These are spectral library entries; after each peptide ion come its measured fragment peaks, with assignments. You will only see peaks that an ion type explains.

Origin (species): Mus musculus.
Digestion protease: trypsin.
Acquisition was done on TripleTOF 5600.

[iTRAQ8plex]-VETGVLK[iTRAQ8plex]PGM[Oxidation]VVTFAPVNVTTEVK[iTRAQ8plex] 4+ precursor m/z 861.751
[302.118, 16] (PGM[Oxidation] internal)
[404.289, 16] (b(1))
[451.312, 100] (y(1))
[533.316, 22] (b(2))
[550.383, 74] (y(2))
[679.426, 41] (y(3))
[780.467, 54] (y(4))
[790.448, 22] (b(5))
[881.521, 63] (y(5))
[904.539, 17] (y(14)(2+))
[918.554, 18] (y(20)(3+))
[1042.096, 15] (b(14)(2+))
[1077.620, 17] (b(15)(2+))
[1078.120, 42] (b(15)(2+) M+1)
[1094.636, 16] (y(7))
[1335.854, 18] (b(7))
[1636.982, 17] (b(10))
[2464.407, 21] (b(18))
Estimated confidence: 98%

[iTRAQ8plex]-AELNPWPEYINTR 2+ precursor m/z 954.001
[175.120, 11] (y(1))
[227.102, 11] (PE internal)
[276.166, 16] (y(2))
[373.183, 8] (y(3)-NH3)
[376.249, 55] (b(1))
[390.166, 14] (PEY internal)
[477.296, 10] (a(2))
[505.294, 67] (b(2))
[590.374, 8] (a(3))
[618.388, 22] (b(3))
[666.359, 30] (y(5))
[732.415, 61] (b(4))
[875.433, 11] (y(7)-NH3)
[892.440, 41] (y(7))
[945.493, 12] (p-NH3(2+))
[1015.538, 14] (b(6))
[1078.542, 9] (y(8))
[1158.577, 9] (y(9)-NH3)
[1175.581, 100] (y(9))
[1289.619, 39] (y(10))
[1402.707, 20] (y(11))
Estimated confidence: 99%